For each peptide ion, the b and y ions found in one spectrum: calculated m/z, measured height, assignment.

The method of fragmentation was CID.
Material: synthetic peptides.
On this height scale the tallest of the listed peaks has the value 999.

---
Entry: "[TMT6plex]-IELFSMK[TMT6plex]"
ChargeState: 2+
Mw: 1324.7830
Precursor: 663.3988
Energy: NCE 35
productMz: [343.254,376.276,472.297,507.316,585.381,594.348,732.449,741.417,819.481,854.501,950.522,983.543]
rel: [390,340,999,290,639,669,420,819,260,689,100,789]
assignment: ["b1","y1","b2","y2","b3","y3","b4","y4","b5","y5","b6","y6"]

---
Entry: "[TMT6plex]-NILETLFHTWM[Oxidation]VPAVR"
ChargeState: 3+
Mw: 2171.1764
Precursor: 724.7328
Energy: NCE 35
productMz: [344.213,442.277,457.297,541.346,556.787,570.381,599.345,630.321,688.381,699.424,737.387,742.909,800.472,801.909,816.426,865.961,874.460,913.556,914.487,950.005,975.508,999.540,1060.624,1112.567,1259.635]
rel: [59,529,176,294,470,118,999,176,411,470,176,118,353,118,470,235,823,646,353,118,881,235,999,235,59]
assignment: ["b1","y4","b2","y5","y9^2","b3","b8^2","y10^2","y6","b4","y12^2","b10^2","b5","y13^2","b11^2","b12^2","y7","b6","b13^2","b14^2","y8","b15^2","b7","y9","y10"]

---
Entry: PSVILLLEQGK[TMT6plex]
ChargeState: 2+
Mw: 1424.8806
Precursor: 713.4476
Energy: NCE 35
productMz: [284.160,376.276,397.245,433.297,458.787,510.329,515.329,561.356,571.871,621.405,623.413,664.921,690.398,736.497,803.482,865.539,916.567,993.598,1029.651,1050.619,1142.735,1241.803]
rel: [60,340,130,859,20,220,20,649,20,50,460,80,999,310,689,330,430,370,200,160,50,10]
assignment: ["b3","y1","b4","y2","y6^2","b5","y7^2","y3","y8^2","y9^2","b6","y10^2","y4","b7","y5","b8","y6","b9","y7","b10","y8","y9"]

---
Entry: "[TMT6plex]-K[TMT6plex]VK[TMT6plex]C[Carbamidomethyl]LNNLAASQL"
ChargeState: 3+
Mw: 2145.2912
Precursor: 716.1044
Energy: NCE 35
productMz: [347.193,418.230,489.267,522.381,587.428,602.351,658.938,686.497,772.981,829.523,830.437,865.042,900.560,944.076,1008.106]
rel: [27,27,27,41,27,82,110,14,205,260,219,849,999,684,151]
assignment: ["y3","y4","y5","b3^2","b1","y6","b5^2","b2","b7^2","b8^2","y8","b9^2","b10^2","b11^2","b12^2"]

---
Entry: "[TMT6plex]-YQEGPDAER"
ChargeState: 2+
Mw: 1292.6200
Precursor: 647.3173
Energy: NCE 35
productMz: [304.162,375.199,393.234,451.204,490.226,521.292,587.278,650.335,707.356,773.342,804.409,901.401,919.436,990.473,1119.516]
rel: [30,829,150,20,70,230,40,40,140,50,20,130,999,110,260]
assignment: ["y2","y3","b1","y8^2","y4","b2","y5","b3","b4","y7","b5","y8","b6","b7","b8"]

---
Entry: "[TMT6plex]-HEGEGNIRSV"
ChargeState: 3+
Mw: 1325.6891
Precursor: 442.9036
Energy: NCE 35
productMz: [184.118,205.118,237.655,248.639,277.150,294.677,323.188,341.672,361.219,367.229,370.182,387.709,416.220,427.204,474.303,480.741,483.746,496.272,553.293,561.796,588.346,605.312,645.368,682.336,739.357,774.410,831.432,853.400]
rel: [100,80,10,270,579,30,40,999,589,929,529,20,20,729,549,70,90,220,220,90,360,130,879,150,70,140,110,30]
assignment: ["b1^2","y2","y4^2","b2^2","b3^2","y5^2","y6^2","b4^2","y3","b1","b5^2","y7^2","y8^2","b6^2","y4","y9^2","b7^2","b2","b3","b8^2","y5","b9^2","y6","b4","b5","y7","y8","b6"]